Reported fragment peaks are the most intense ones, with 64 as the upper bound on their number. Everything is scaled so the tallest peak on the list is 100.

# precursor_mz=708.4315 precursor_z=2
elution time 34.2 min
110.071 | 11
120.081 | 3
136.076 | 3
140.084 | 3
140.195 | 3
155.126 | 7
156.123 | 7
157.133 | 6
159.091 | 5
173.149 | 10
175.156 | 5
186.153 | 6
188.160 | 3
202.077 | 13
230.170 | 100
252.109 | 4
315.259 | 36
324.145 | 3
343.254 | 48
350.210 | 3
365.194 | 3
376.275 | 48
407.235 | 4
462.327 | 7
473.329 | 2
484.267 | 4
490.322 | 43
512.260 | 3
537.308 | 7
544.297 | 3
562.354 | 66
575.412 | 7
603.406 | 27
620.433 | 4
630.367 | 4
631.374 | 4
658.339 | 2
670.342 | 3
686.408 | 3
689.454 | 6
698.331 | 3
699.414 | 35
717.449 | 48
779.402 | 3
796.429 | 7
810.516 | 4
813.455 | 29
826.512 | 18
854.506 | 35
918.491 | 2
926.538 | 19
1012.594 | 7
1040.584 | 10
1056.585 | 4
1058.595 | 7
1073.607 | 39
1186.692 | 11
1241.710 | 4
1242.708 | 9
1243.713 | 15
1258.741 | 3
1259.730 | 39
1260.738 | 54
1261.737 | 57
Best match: (+229.16)-IFLNHWK(+229.16), 99%
Formula: C64[13C]8H108N14[15N]2O13
Share of listed intensity explained: 69%
Cleavages seen: 6 of 6
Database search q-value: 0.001
Measured neutral mass: 1414.848 Da
Residues whose order the peaks leave open: none
Annotation: 110.071 [imm H], 120.081 [imm F], 159.091 [imm W], 230.170 [tag ion], 252.109 [internal NH], 315.259 [a1], 324.145 [internal HW], 343.254 [b1], 365.194 [internal LNH], 376.275 [y1], 407.235 [y4^2], 462.327 [a2], 490.322 [b2], 512.260 [internal FLNH], 537.308 [y6^2], 562.354 [y2], 575.412 [a3], 603.406 [b3], 689.454 [a4], 699.414 [y3], 717.449 [b4], 796.429 [y4-NH3], 813.455 [y4], 826.512 [a5], 854.506 [b5], 926.538 [y5], 1012.594 [a6], 1040.584 [b6], 1056.585 [y6-NH3], 1073.607 [y6]

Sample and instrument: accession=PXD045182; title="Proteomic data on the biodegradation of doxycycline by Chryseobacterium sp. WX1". The origin of the sample is Chryseobacterium sp. P567. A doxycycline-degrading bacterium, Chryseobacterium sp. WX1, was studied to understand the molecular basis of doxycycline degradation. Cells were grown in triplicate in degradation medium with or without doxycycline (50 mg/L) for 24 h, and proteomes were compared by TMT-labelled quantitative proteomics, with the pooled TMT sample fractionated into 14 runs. Conditions of this sample: strain: WX1; material: cells; time: 24 h; medium: doxycycline degradation medium. Proteins were cut into peptides with trypsin. The spectra come from Orbitrap Exploris 480, and fragmentation was by HCD.